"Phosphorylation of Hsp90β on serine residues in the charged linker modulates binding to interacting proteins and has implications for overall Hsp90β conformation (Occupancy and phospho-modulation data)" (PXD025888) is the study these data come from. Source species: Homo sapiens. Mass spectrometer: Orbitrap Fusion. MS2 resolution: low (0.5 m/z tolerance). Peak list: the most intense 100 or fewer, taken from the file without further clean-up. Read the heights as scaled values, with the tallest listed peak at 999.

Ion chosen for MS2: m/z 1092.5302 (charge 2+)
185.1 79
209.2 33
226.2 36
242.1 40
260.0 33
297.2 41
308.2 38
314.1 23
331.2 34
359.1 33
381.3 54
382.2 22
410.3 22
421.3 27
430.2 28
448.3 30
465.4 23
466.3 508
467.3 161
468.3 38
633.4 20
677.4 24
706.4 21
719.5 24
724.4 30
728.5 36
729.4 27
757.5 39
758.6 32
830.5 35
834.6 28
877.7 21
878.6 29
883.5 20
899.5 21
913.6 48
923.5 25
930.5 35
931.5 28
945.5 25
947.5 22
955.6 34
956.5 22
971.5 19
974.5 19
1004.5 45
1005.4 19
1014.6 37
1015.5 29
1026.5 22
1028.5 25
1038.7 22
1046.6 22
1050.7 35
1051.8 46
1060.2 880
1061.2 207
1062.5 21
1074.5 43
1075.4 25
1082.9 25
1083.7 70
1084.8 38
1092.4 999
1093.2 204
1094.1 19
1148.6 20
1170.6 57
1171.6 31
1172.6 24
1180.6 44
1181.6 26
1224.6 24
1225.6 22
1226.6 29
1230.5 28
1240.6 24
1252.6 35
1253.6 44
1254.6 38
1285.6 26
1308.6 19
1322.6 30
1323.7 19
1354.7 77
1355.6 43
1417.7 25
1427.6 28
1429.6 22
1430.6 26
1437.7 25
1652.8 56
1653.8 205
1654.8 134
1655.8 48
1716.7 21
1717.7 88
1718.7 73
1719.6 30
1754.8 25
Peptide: DSGVASTEDSSSSHITAAAIAAK(+8)
Probability correct: 99%
Other candidates: none
Matched intensity: 9%
Backbone bonds with an ion: 11 of 22
Fragment ions:
* 226.2 = y2+
* 297.2 = y3+
* 410.3 = y4+
* 724.4 = y8+
* 974.5 = y10+
* 1148.6 = y12+
* 1322.6 = y14+
* 1437.7 = y15+
* 1754.8 = y18+
* 260.0 = b3+
* 359.1 = b4+
* 430.2 = b5+
* 209.2 = y2-NH3+
* 706.4 = y8-H2O+
* 185.1 = b2-H2O+
* 242.1 = b3-H2O+
* 331.2 = a4+
* 1323.7 = y14+ 13C